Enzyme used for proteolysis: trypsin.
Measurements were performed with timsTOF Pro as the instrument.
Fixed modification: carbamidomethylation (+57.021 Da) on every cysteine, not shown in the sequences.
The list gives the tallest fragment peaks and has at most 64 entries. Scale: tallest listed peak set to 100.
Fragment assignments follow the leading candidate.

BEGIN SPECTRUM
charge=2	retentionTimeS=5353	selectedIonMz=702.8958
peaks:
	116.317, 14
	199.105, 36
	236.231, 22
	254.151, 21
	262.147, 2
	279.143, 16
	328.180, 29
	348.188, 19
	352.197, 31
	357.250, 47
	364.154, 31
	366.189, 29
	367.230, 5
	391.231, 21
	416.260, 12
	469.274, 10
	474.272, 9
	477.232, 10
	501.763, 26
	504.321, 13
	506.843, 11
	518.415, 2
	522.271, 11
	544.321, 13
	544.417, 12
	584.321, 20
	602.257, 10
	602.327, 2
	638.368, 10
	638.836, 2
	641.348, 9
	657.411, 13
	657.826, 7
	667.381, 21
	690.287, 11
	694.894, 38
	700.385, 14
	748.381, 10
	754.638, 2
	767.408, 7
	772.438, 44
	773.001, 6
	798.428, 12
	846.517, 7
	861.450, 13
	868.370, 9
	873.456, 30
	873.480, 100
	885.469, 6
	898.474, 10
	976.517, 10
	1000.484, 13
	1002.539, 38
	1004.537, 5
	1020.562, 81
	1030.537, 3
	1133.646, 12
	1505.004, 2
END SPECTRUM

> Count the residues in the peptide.
12 residues in total.

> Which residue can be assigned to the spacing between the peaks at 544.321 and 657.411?
Observed difference: 113.090. Matching residue: leucine or isoleucine (L/I). Residue mass: 113.084.

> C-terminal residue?
That is arginine (R).

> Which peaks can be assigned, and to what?
416.26 = y3 | 544.32 = y4 | 657.41 = y5 | 772.44 = y6 | 873.48 = y7 | 1020.56 = y8 | 1133.65 = y9 | 748.38 = b7 | 1002.54 = y8-H2O | 501.76 = y8-H2O++ | 602.33 = y10-NH3++ | 254.15 = b3-H2O | 367.23 = b4-H2O | 364.15 = FTD internal

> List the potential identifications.
LASLFTDLQQLR
Estimated probability: 0.99

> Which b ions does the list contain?
b7.

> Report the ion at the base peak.
For m/z 873.480, the assignment is y7: the last 7 residues (TDLQQLR), charge 1+.

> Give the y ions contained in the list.
y3, y4, y5, y6, y7, y8 and y9.

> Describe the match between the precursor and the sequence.
Since the calculated m/z is 702.8959, the error works out to -0.2 ppm.